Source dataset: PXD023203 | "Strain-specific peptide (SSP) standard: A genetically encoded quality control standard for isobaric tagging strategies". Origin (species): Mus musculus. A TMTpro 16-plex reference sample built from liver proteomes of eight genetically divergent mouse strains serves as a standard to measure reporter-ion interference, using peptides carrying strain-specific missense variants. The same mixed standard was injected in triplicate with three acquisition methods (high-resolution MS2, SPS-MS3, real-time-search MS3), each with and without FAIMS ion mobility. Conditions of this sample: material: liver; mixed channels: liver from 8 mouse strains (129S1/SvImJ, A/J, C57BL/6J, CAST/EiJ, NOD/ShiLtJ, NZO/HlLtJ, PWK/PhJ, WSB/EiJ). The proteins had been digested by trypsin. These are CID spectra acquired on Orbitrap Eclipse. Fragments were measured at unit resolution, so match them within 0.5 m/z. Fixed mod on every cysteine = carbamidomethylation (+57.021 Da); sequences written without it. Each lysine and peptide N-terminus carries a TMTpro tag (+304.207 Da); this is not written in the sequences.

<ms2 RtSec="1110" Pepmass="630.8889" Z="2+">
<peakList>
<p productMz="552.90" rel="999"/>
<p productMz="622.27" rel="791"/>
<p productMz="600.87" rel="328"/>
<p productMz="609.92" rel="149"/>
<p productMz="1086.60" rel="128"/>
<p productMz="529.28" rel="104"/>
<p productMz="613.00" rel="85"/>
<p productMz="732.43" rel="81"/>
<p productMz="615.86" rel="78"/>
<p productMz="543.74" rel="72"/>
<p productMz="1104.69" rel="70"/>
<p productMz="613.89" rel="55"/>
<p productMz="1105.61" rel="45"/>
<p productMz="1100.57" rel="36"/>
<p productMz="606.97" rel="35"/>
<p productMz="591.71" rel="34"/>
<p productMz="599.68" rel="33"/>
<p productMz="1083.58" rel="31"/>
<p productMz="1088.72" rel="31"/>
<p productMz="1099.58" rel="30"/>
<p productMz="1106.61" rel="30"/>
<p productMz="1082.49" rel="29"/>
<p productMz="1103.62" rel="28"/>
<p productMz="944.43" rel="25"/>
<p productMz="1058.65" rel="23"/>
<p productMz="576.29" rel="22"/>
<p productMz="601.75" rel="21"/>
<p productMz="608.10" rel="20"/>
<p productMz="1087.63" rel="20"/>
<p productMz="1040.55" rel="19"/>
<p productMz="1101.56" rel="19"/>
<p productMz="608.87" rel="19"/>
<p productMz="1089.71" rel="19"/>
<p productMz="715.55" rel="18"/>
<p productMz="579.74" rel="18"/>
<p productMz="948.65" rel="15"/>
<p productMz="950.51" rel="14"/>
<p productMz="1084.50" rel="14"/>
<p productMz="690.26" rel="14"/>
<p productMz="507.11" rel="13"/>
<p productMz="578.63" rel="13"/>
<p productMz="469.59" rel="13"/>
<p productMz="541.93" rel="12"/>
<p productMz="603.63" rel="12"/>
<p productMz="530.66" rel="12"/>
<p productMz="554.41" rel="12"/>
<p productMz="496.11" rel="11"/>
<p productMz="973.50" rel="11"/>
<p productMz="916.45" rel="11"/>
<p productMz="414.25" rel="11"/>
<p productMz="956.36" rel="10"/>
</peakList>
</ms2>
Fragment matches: 529.28: y5, 576.29: b3, 622.27: prec-H2O++, 732.43: b4, 1058.65: a8, 1086.60: b8, 1087.63: b8 M+1
Leading candidate: SALRPSGLR
Match probability: 0.99
Modified residues: only the fixed ones
Molecular formula: C48[13C]7H98N16[15N]2O15
Precursor mass error: -0.2 ppm
Intensity explained: 31%
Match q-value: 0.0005
Species: Mus musculus
Precursor neutral mass: 1259.763 Da